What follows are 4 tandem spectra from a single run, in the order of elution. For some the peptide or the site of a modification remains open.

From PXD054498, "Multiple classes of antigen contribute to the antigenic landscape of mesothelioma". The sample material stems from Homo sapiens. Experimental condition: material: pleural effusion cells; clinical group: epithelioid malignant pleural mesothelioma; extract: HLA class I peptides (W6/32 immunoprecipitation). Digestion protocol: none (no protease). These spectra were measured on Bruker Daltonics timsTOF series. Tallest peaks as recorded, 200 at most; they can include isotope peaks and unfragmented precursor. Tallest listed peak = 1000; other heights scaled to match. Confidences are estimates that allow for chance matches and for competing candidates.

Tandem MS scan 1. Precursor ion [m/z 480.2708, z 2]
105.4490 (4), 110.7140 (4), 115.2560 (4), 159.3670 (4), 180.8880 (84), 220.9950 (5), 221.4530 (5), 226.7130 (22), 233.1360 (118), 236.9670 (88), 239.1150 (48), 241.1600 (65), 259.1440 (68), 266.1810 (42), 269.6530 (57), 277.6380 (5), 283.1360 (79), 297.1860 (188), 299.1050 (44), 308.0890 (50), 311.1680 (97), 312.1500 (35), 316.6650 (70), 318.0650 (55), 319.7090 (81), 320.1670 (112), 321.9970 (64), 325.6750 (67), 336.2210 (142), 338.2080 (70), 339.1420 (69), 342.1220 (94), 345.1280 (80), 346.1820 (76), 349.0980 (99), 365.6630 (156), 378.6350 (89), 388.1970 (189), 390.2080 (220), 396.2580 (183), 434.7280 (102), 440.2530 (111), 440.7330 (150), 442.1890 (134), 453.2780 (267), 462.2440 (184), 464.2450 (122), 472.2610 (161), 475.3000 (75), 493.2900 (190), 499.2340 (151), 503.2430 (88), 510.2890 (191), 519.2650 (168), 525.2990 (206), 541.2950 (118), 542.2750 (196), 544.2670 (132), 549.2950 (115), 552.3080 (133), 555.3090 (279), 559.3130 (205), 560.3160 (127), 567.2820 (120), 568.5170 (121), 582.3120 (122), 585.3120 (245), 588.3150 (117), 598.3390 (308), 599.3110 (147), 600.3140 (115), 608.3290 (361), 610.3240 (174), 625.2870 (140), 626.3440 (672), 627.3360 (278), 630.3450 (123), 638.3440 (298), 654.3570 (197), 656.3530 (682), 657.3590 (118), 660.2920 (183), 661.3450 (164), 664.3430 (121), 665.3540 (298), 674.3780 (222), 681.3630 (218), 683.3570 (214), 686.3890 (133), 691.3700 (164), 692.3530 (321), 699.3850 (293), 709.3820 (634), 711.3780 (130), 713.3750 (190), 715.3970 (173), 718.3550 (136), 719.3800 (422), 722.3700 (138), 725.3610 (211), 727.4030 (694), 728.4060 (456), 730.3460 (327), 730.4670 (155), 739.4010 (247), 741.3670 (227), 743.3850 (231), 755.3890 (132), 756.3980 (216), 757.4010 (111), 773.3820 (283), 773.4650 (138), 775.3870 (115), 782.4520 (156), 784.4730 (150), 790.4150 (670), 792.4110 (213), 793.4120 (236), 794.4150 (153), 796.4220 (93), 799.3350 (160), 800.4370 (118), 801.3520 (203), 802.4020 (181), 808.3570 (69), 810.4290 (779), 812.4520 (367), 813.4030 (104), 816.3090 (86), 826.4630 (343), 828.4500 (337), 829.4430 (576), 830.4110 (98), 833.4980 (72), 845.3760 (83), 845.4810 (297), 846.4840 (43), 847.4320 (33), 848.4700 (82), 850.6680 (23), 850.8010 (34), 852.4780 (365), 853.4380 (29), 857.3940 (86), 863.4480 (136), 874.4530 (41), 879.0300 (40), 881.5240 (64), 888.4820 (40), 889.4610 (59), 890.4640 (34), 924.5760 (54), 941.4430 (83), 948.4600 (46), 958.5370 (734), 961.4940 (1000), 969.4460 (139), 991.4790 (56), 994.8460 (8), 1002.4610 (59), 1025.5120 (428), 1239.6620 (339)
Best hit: APKVETTTL
Confidence in the match: 85%
Modified residues: none
Monoisotopic mass: 958.5335 Da
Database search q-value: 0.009
Fragment annotation:
b8-18 810.4290
b7 727.4030
b6 626.3440
b7-18 709.3820
b7+i 728.4060
b6-18 608.3290
b8 828.4500
b5 525.2990
b3 297.1860
b4 396.2580
y7-18 773.4650
a8 800.4370
y8 888.4820

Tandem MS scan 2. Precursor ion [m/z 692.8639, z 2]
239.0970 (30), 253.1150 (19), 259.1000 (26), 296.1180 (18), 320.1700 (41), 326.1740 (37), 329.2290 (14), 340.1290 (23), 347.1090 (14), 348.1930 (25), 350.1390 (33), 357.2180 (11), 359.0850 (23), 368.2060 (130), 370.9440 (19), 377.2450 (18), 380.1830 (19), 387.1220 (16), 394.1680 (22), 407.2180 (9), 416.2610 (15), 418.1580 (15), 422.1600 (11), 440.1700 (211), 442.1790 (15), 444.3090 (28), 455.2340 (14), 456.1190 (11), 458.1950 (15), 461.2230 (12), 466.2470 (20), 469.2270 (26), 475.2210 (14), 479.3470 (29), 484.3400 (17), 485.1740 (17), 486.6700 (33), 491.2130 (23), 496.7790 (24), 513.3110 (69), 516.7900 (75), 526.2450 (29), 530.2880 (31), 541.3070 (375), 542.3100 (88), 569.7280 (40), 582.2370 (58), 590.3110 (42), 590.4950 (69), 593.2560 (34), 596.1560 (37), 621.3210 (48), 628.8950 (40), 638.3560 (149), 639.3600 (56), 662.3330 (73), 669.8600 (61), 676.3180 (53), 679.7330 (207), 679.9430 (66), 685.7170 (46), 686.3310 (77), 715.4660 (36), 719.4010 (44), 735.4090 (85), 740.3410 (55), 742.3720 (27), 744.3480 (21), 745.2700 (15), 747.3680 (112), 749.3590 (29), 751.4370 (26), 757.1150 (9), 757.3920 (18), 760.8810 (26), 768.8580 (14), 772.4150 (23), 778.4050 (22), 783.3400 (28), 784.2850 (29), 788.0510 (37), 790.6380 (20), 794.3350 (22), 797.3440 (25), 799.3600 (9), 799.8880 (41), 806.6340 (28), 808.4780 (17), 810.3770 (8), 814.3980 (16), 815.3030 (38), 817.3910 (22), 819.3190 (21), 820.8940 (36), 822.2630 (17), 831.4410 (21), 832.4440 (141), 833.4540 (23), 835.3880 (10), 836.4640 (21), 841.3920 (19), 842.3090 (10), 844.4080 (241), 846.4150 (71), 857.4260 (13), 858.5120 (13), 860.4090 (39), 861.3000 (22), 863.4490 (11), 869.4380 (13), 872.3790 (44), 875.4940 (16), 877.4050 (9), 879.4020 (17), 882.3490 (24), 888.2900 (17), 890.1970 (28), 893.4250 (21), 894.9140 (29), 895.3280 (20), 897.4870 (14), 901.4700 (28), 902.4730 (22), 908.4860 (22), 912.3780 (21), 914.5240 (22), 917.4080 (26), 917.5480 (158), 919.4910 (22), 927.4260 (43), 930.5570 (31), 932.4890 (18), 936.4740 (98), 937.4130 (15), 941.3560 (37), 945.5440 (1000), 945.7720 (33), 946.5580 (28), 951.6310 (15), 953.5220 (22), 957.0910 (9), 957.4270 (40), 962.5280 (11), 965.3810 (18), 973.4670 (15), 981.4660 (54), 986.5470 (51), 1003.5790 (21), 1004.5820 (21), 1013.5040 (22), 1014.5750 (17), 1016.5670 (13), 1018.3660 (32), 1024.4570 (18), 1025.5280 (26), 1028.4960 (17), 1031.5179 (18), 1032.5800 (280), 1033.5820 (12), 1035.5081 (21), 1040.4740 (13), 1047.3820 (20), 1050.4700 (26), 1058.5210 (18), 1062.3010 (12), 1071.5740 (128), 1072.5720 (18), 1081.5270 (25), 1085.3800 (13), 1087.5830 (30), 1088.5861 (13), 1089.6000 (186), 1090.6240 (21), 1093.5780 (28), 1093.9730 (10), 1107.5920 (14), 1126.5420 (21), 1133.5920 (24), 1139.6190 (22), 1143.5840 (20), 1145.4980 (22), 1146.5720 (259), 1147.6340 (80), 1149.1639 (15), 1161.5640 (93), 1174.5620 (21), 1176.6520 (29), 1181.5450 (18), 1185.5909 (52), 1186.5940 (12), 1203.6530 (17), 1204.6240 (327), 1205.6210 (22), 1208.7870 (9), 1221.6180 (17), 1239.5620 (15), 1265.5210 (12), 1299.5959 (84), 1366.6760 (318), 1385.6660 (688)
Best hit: none found

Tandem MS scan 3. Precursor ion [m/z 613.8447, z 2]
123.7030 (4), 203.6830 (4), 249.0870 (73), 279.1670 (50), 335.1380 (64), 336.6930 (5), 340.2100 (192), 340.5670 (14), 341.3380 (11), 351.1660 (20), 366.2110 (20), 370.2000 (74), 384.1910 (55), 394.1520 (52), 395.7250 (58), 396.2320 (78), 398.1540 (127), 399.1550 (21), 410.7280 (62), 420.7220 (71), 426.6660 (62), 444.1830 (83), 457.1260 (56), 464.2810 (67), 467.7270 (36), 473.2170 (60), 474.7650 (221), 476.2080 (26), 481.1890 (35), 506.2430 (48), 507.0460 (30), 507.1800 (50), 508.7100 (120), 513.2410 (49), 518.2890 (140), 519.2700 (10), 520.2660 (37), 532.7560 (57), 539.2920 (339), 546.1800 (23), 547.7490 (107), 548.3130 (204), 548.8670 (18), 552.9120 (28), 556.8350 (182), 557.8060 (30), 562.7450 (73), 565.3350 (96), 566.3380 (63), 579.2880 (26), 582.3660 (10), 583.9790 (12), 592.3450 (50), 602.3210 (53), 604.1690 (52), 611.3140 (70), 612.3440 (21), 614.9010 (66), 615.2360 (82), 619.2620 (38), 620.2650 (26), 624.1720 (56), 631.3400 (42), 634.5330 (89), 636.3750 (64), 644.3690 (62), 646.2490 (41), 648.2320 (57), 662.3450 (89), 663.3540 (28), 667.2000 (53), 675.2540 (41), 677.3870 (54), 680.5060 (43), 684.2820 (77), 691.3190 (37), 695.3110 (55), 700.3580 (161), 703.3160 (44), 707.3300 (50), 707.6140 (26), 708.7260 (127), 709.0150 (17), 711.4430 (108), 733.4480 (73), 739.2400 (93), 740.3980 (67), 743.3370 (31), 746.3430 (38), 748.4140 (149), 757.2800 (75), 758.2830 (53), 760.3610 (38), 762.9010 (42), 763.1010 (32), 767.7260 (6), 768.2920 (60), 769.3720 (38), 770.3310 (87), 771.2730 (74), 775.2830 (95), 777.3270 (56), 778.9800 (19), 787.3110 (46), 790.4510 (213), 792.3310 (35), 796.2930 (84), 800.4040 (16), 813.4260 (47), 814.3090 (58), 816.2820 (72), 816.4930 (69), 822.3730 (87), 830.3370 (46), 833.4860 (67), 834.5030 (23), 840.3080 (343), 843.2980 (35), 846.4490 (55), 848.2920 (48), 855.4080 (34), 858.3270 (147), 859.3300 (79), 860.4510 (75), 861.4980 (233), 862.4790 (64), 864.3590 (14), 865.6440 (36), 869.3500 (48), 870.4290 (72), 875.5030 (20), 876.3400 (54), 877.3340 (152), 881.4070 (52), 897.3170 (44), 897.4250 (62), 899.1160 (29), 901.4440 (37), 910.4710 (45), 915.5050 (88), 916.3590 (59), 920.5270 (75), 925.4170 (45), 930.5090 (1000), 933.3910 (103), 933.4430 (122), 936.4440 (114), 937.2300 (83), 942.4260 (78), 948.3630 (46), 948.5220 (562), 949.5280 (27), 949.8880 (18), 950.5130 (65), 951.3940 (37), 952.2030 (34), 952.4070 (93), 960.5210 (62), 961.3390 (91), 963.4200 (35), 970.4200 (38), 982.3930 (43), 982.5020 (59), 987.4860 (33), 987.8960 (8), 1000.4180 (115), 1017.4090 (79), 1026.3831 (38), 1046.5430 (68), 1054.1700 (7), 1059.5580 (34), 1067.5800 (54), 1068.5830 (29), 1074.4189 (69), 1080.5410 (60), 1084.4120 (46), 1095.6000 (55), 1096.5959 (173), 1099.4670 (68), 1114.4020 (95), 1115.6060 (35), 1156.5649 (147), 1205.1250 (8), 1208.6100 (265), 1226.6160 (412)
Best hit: LPRPTPQASFL
Confidence in the match: 90%
Modified residues: none
Monoisotopic mass: 1225.6819 Da
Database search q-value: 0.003
Fragment annotation:
b9-18 930.5090
b9 948.5220
b10-18^2 539.2920
b8 861.4980
b9^2 474.7650
b7 790.4510
b10^2 548.3130
y10-17 1096.5959
b5 565.3350
y6 662.3450
y8 860.4510
a9 920.5270
b4 464.2810
a8 833.4860
b5+i 566.3380
b6-18 644.3690
b7^2 395.7250
int PQAS 384.1910
b10 1095.6000
y2 279.1670
y7-17 746.3430
y6+i 663.3540
b9+i 949.5280
a8+i 834.5030
y3 366.2110

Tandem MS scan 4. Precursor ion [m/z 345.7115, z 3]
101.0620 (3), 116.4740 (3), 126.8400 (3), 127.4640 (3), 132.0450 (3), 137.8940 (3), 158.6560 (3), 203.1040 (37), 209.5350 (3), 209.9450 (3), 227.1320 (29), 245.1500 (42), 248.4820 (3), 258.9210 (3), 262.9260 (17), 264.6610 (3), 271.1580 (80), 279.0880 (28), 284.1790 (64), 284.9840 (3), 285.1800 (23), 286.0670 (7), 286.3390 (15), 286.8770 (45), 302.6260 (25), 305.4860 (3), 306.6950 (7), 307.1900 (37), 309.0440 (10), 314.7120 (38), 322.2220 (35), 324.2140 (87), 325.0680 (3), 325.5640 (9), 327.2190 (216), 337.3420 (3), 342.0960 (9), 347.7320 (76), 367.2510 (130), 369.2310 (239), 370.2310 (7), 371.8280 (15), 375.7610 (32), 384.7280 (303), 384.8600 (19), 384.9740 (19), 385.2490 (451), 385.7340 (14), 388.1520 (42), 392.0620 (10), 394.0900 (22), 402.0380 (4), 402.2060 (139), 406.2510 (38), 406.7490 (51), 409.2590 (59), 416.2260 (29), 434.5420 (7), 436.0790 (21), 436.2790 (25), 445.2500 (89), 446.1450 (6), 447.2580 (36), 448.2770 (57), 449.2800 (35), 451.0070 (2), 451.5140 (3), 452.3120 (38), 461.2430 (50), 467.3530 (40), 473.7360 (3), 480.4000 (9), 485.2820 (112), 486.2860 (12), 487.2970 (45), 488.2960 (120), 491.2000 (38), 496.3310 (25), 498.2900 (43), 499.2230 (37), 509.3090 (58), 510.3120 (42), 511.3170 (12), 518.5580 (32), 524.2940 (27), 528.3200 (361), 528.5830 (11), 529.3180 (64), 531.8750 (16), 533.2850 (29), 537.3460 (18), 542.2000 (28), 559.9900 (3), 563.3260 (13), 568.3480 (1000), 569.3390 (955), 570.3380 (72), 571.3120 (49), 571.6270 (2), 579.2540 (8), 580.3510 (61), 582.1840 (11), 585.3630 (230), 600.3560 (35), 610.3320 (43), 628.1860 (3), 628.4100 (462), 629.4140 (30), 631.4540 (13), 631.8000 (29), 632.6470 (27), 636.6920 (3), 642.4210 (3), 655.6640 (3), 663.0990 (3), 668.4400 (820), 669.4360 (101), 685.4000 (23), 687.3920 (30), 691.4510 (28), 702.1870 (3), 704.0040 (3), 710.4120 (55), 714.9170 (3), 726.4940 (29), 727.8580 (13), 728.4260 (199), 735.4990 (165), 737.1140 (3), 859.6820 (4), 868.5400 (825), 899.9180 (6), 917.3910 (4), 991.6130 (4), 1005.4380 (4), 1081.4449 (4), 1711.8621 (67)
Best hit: not identified